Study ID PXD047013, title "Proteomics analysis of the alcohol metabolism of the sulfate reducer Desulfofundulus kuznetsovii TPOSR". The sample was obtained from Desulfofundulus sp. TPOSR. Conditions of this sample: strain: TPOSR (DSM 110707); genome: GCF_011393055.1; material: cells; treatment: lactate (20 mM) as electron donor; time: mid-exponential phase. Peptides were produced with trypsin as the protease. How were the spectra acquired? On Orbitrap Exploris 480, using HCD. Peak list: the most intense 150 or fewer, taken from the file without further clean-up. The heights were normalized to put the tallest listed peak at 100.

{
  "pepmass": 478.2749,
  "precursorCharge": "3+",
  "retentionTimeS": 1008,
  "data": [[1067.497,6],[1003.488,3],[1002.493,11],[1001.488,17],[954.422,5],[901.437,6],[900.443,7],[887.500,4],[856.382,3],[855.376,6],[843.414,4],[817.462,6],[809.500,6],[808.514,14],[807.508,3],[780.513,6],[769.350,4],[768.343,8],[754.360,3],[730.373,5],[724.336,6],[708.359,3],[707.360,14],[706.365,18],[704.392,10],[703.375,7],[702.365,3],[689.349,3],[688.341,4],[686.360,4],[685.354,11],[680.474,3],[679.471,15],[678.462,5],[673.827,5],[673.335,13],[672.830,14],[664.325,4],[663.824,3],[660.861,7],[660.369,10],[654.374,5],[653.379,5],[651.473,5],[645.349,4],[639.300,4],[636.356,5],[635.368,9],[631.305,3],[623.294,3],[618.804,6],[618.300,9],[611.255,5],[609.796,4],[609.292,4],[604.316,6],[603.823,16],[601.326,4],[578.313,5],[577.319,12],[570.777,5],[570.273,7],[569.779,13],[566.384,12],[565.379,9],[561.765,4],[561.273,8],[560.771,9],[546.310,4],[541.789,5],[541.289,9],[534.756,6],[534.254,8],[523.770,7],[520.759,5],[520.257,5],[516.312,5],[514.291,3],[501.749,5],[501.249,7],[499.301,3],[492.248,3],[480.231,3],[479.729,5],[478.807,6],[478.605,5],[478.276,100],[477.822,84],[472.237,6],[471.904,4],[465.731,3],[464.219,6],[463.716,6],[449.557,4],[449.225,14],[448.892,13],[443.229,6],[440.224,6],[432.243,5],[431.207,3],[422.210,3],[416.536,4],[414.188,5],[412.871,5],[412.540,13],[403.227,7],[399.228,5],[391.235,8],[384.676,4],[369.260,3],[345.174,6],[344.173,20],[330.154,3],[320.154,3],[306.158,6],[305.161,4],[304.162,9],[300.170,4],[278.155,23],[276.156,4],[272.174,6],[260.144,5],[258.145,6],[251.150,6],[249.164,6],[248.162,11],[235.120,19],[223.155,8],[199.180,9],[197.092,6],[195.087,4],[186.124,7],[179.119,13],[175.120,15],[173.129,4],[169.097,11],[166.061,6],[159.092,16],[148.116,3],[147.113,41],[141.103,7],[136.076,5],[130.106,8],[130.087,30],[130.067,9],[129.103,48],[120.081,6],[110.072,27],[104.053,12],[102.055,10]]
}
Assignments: 175.12: y1 | 272.17: y2 | 499.30: y4 | 546.31: y9^2 | 603.82: y10^2 | 660.37: y11^2 | 635.37: b5 | 432.24: b7^2 | 199.18: a2 | 478.28: p^3 | 110.07: H immonium
Top candidate: LIDRHIDALNPR
Confidence in the match: 90%
Modified residues: none
Elemental formula: C62H105N21O18
Precursor mass error: +5.7 ppm
Matched intensity: 15%
Bond coverage: 8 of 11
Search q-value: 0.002
Observed mass: 1431.803 Da